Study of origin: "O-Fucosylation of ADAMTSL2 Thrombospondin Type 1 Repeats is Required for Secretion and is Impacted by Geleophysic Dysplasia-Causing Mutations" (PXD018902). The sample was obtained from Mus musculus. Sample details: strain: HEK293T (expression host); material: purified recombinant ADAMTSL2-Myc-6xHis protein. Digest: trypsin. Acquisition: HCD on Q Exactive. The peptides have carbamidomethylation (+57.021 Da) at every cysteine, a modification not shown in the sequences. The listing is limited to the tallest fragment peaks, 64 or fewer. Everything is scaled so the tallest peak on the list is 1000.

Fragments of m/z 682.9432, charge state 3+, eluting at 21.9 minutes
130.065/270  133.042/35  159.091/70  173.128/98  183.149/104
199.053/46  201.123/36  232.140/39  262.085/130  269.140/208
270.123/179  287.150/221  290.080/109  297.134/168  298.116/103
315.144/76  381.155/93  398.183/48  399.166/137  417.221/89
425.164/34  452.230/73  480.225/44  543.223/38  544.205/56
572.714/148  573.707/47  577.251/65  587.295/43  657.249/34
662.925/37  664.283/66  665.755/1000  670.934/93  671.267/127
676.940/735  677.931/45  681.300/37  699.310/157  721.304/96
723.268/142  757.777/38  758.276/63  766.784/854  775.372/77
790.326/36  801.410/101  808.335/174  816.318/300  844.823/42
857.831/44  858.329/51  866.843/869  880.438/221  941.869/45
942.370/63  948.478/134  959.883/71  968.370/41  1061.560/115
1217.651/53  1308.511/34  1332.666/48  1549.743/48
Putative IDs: unknown